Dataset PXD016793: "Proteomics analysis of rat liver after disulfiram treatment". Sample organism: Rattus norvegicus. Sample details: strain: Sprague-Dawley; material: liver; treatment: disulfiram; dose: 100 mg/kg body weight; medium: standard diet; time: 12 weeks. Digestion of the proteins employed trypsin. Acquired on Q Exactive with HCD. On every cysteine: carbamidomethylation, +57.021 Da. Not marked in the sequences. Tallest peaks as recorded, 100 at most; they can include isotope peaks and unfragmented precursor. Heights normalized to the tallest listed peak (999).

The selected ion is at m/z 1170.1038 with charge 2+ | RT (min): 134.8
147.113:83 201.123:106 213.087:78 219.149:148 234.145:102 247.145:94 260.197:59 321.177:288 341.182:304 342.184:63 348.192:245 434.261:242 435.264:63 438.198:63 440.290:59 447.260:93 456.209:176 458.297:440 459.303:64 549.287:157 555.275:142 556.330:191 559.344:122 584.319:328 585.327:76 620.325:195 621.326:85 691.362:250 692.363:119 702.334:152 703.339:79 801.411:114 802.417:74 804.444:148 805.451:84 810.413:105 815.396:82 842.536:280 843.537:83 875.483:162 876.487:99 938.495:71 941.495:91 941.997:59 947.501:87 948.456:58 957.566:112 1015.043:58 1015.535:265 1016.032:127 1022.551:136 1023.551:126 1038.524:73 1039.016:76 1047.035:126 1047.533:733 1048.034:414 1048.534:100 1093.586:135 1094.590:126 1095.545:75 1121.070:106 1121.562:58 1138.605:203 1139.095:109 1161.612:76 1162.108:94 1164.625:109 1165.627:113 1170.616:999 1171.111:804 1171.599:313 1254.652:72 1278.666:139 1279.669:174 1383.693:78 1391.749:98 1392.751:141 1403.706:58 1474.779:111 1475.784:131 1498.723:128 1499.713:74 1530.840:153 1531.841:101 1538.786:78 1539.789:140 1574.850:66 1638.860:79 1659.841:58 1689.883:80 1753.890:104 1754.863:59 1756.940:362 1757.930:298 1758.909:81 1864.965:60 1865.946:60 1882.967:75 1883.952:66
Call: VFPDKDVM[Oxidation]LNAAFALAADISSK
Est. probability: 0.99
Modified residues: oxidation on M8 | Molecular formula: C105H167N25O33S | Mass error: +2.2 ppm | Share of listed intensity explained: 35% | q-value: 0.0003 | Protein: Delta(3,5)-Delta(2,4)-dienoyl-CoA isomerase, mitochondrial (Ech1, Q62651) | Position in protein: 245-266 | Organism: Rattus norvegicus | Order not shown by the fragments: V1-F2, P3-V7
Fragment annotation:
- 147.113: y1
- 219.149: a2
- 234.145: y2
- 247.145: b2
- 321.177: y3
- 341.182: PDK internal
- 342.184: PDK internal M+1
- 434.261: y4
- 435.264: y4 M+1
- 456.209: PDKD internal
- 549.287: y5
- 555.275: PDKDV internal
- 620.325: y6
- 621.326: y6 M+1
- 691.362: y7
- 692.363: y7 M+1
- 801.411: b7
- 802.417: b7 M+1
- 804.444: y8
- 805.451: y8 M+1
- 875.483: y9
- 876.487: y9 M+1
- 948.456: b8
- 1022.551: y10
- 1023.551: y10 M+1
- 1038.524: y20-NH3++
- 1047.035: y20++
- 1093.586: y11
- 1094.590: y11 M+1
- 1164.625: y12
- 1165.627: y12 M+1
- 1278.666: y13
- 1279.669: y13 M+1
- 1391.749: y14
- 1392.751: y14 M+1
- 1474.779: y15-CH4SO
- 1475.784: y15-CH4SO M+1
- 1538.786: y15
- 1539.789: y15 M+1
Likely interfering peptide: SIFVHPEPFSIENGLLTPTLK, 2+, precursor 1170.14. Ions: b2 201.123, y2 260.197, b3 348.192, b4 447.260, y4 458.297, y5 559.344, b5 584.319, b7 810.413, y8 842.536, b11 1254.652, b12 1383.693